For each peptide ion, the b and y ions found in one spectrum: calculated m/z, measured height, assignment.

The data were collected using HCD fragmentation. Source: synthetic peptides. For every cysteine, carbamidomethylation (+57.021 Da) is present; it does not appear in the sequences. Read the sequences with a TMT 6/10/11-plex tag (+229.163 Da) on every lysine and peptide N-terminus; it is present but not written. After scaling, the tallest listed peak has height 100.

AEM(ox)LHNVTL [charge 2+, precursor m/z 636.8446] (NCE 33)
233.150 4 y2
414.218 24 b5^2+
430.250 2 b2
471.239 100 b6^2+
520.773 42 b7^2+
571.297 10 b8^2+
577.285 4 b3
583.320 2 y5
690.369 8 b4
827.428 4 b5

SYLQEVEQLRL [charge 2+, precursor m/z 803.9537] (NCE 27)
288.203 11 y2
317.202 52 b1
401.287 10 y3
480.266 28 b2
529.346 77 y4
593.350 32 b3
658.388 14 y5
721.408 18 b4
738.406 100 b10^2+
757.457 50 y6
850.451 65 b5
886.499 16 y7
949.519 33 b6
1014.558 28 y8
1078.562 41 b7
1127.642 14 y9
1206.620 19 b8
1290.705 16 y10
1319.704 15 b9

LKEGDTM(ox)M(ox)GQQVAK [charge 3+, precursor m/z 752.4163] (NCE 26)
337.724 3 y4^2+
343.254 8 b1
350.760 5 b2^2+
376.276 44 y1
415.281 15 b3^2+
443.792 3 b4^2+
447.313 86 y2
501.305 100 b5^2+
546.381 59 y3
551.829 9 b6^2+
577.299 3 y8^2+
625.347 18 b7^2+
674.440 52 y4
698.864 17 b8^2+
700.512 2 b2
791.404 41 b10^2+
802.498 9 y5
829.555 3 b3
855.434 36 b11^2+
859.520 24 y6
904.968 26 b12^2+
940.487 9 b13^2+
956.997 5 y13^2+
1001.603 11 b5
1006.555 5 y7
1102.651 3 b6
1249.686 3 b7
1254.638 11 y9
1426.687 2 y11

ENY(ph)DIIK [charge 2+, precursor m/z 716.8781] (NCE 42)
359.213 44 b1
376.276 100 y1
473.256 23 b2
489.360 33 y2
602.444 29 y3
716.285 4 b3
717.471 5 y4
831.312 64 b4
944.396 15 b5
960.500 2 y5
1057.480 8 b6
1074.543 3 y6

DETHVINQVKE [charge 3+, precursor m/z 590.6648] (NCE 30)
345.197 3 b1
356.677 100 b4^2+
366.726 1 y4^2+
406.211 52 b5^2+
423.748 2 y5^2+
462.753 14 b6^2+
505.318 33 y2
519.775 13 b7^2+
575.287 19 b3
583.804 17 b8^2+
604.387 20 y3
633.338 4 b9^2+
712.346 28 b4
732.445 11 y4
811.415 9 b5
846.488 32 y5
924.499 2 b6
959.572 16 y6
1058.641 2 y7

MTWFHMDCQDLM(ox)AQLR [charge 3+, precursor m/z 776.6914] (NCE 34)
175.119 25 y1
288.203 7 y2
361.211 5 b1
416.262 9 y3
462.258 13 b2
466.736 73 b5^2+
487.299 14 y4
532.256 10 b6^2+
589.770 64 b7^2+
634.334 8 y5
648.338 43 b3
669.785 12 b8^2+
733.814 9 b9^2+
747.418 15 y6
791.328 53 b10^2+
795.406 100 b4
847.870 9 b11^2+
862.445 13 y7
932.465 17 b5
1150.534 9 y9
1265.561 10 y10

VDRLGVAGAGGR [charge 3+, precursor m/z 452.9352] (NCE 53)
175.119 84 y1
232.140 9 y2
289.162 25 y3
300.687 18 b3^2+
329.239 52 b1
360.199 14 y4
385.740 11 b5^2+
417.220 46 y5
435.274 7 b6^2+
444.266 100 b2
470.793 7 b7^2+
488.258 48 y6
499.303 12 b8^2+
587.326 7 y7
644.347 29 y8
757.432 11 y9
770.472 4 b5

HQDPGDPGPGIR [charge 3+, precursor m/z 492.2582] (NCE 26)
175.119 2 y1
221.642 4 y4^2+
248.147 5 b2^2+
298.679 56 y6^2+
305.661 66 b3^2+
354.187 5 b4^2+
356.193 4 y7^2+
367.229 14 b1
382.698 11 b5^2+
433.230 37 y9^2+
440.212 81 b6^2+
442.277 13 y4
488.738 2 b7^2+
490.743 1 y10^2+
495.288 8 b2
499.299 15 y5
517.249 3 b8^2+
596.352 100 y6
610.315 60 b3
711.378 6 y7
764.389 3 b5
768.400 7 y8
865.453 17 y9
879.416 26 b6
980.480 1 y10

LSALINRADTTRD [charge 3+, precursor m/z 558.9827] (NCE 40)
134.045 7 y1
290.146 6 y2
343.254 20 b1
391.194 7 y3
417.707 3 y7^2+
430.286 19 b2
474.728 5 y8^2+
492.241 79 y4
499.321 18 b7^2+
501.323 88 b3
592.353 69 b9^2+
607.268 19 y5
614.407 100 b4
623.331 5 y11^2+
642.877 16 b10^2+
666.847 24 y12^2+
678.305 31 y6
693.401 16 b11^2+
727.492 16 b5
841.534 4 b6

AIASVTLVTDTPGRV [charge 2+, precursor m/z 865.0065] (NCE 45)
274.187 3 y2
301.207 100 b1
414.291 48 b2
428.262 22 y4
485.328 22 b3
529.309 46 y5
572.361 38 b4
644.336 3 y6
671.429 17 b5
745.384 3 y7
772.477 25 b6
844.452 3 y8
885.561 7 b7
1058.584 3 y10
1315.722 2 y13

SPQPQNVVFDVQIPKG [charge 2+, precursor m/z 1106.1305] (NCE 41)
317.202 27 b1
414.255 2 b2
433.297 6 y2
530.350 100 y3
542.314 37 b3
643.434 12 y4
767.425 6 b5
771.493 4 y5
870.561 5 y6
881.468 16 b6
980.536 10 b7
985.588 2 y7
1079.605 5 b8
1132.656 2 y8
1226.673 1 b9
1231.725 1 y9
1341.700 5 b10
1440.768 2 b11
1568.827 2 b12

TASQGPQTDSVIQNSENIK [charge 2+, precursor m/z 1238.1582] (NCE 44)
331.218 100 b1
376.276 97 y1
402.255 87 b2
489.287 92 b3
489.360 32 y2
603.403 33 y3
617.346 74 b4
674.367 66 b5
732.445 13 y4
771.420 5 b6
819.477 16 y5
899.478 21 b7
933.520 10 y6
1000.526 7 b8
1061.579 8 y7
1115.553 34 b9
1202.585 20 b10
1301.653 7 b11
1360.763 2 y10
1414.738 2 b12

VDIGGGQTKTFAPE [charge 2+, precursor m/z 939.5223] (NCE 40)
148.060 1 y1
245.113 25 y2
316.150 2 y3
329.239 25 b1
444.266 100 b2
557.350 13 b3
614.371 8 b4
657.893 16 b9^2+
671.393 6 b5
708.417 16 b10^2+
728.414 5 b6
781.951 10 b11^2+
817.469 5 b12^2+
856.473 9 b7
921.524 3 y6
957.520 4 b8
1022.572 1 y7
1207.652 1 y9

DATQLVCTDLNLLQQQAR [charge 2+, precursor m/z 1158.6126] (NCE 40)
175.119 24 y1
246.156 7 y2
345.197 71 b1
374.215 7 y3
416.234 40 b2
502.273 10 y4
517.282 46 b3
630.332 12 y5
645.341 100 b4
743.416 13 y6
758.425 69 b5
856.500 14 y7
857.493 47 b6
970.543 12 y8
1017.524 9 b7
1083.627 79 y9
1118.571 3 b8
1198.654 12 y10
1233.598 21 b9
1299.702 15 y11
1346.682 4 b10
1459.732 34 y12
1460.725 21 b11
1558.801 22 y13
1573.809 3 b12
1671.885 13 y14
1686.893 1 b13
1799.943 5 y15
1900.991 5 y16
1972.028 7 y17